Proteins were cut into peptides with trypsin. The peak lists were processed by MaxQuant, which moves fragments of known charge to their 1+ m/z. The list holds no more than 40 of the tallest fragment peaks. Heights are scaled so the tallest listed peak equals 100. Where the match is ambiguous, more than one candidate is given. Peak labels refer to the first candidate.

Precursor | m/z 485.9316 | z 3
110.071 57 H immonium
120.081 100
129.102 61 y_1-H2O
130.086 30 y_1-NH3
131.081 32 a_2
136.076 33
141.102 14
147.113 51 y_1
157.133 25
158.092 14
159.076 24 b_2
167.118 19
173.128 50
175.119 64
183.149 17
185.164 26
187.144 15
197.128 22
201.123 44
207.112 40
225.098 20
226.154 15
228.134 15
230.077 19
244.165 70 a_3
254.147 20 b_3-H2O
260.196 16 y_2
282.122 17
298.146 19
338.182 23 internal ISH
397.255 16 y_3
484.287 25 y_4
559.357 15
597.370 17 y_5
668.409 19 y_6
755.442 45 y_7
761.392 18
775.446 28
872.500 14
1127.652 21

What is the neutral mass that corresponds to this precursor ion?
1454.773 Da, i.e. (m/z − 1.00728) × 3.

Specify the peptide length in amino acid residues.
Length: 14 residues.

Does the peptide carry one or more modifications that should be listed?
The answer is no.

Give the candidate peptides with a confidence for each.
  ASLNDSLSAISHLK (99%)

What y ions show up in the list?
y1, y2, y3, y4, y5, y6 and y7.

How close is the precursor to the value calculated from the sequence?
The calculated m/z is 485.9316, so the error is 0.0 ppm.

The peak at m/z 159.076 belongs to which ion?
The peak at m/z 159.076 comes from b_2, that is, the first 2 residues (AS), charge 1+.

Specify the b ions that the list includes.
b2.